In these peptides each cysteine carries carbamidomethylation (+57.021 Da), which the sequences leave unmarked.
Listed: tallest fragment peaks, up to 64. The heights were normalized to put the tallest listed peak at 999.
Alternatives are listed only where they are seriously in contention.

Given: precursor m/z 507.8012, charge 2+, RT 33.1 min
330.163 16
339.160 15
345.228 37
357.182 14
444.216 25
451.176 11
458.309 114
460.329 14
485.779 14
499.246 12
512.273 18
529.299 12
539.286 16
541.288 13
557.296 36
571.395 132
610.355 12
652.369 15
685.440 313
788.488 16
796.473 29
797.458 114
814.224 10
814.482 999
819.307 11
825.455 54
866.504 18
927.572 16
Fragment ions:
345.23  y3
458.31  y4
571.40  y5
685.44  y6
814.48  y7
927.57  y8
330.16  b3
444.22  b4
557.30  b5
796.47  y7-H2O
797.46  y7-NH3
539.29  b5-H2O
652.37  b6-H2O
529.30  a5
Match: SIENLLGLR - 0.99
Modifications: none
Elemental formula: C44H79N13O14
Error: +0.9 ppm
Intensity explained: 89%
Bonds covered: 6 of 8
Protein: Uncharacterized protein (L914_20406, W2M6W3)
Residues: 263-271
Species: Phytophthora nicotianae
Observed mass: 1013.588 Da

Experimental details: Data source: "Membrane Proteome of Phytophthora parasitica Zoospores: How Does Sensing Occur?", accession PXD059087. The analysed material came from Phytophthora nicotianae. Recorded for this sample: material: zoospore flagella membrane fraction; time: zoospore stage; medium: V8 liquid medium, then 2% water agar for 7 days, zoospores released in water; extract: membrane-enriched (Mem-PER), SDS-PAGE gel band in-gel tryptic digest. Enzyme used for proteolysis: trypsin. Spectrometer: timsTOF Pro.